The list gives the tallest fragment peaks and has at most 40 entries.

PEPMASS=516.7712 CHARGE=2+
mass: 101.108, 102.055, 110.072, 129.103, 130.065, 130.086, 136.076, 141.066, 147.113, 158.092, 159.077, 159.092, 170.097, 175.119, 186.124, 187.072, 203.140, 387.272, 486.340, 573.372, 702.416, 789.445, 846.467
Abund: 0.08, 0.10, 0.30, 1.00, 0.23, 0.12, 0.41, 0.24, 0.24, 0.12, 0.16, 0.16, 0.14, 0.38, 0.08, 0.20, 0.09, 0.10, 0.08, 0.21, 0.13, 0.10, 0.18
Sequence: ADGSESVVLR (confidence 99%)
Formula: C42H73N13O17 | Precursor mass error: +3.0 ppm | Share of listed intensity explained: 36% | From protein: Prolow-density lipoprotein receptor-related protein 1 (LRP1, F6PMY4) | Residues: 1832-1841 | Taxon: Equus caballus | Precursor neutral mass: 1031.528 Da
Marked peaks: 102.055 [imm. E] | 158.092 [y1-NH3] | 159.077 [a2] | 175.119 [y1] | 187.072 [b2] | 387.272 [y3] | 486.340 [y4] | 573.372 [y5] | 702.416 [y6] | 789.445 [y7] | 846.467 [y8]

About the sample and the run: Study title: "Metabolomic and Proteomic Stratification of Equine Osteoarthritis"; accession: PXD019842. The biological source of the sample is Equus caballus. The sample: material: synovial fluid; extract: ProteoMiner depleted. Proteins were subjected to digestion with trypsin. Acquired on Q Exactive.